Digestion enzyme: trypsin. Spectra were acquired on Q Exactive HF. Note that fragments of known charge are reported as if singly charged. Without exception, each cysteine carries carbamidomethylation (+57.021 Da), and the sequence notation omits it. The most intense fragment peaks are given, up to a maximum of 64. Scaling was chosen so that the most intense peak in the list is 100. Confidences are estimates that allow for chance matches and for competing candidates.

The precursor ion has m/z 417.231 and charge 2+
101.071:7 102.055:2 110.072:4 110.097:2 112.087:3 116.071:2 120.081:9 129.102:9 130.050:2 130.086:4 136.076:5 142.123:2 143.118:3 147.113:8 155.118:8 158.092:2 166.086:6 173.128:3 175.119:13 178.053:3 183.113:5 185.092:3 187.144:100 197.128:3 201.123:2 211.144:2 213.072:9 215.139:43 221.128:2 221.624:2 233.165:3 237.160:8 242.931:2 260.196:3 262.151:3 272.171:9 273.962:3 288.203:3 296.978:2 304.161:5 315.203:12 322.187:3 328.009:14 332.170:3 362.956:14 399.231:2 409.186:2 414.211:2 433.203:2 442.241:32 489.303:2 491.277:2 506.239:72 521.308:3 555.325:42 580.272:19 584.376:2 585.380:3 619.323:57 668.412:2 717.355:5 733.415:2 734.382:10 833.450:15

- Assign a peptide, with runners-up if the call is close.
  TILPM(ox)SR
Confidence: near certain

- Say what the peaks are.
  imm R-NH3 = 112.087 | y1-NH3 = 158.092 | y1 = 175.119 | a2 = 187.144 | b2-H2O = 197.128 | internal LP = 211.144 | b2 = 215.139 | y2 = 262.151 | y3 = 409.186 | y4-CH4SO = 442.241 | y4 = 506.239 | y5-CH4SO = 555.325 | y5 = 619.323 | y6-CH4SO = 668.412 | p = 833.450

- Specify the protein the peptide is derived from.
  Ubiquitin carboxyl-terminal hydrolase 9X (USP9X, Q93008), residues 873 to 879.

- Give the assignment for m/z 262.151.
  Ion: y2. m/z: 262.151. Corresponds to the last 2 residues (SR), charge 1+.

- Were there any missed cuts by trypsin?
  It has none.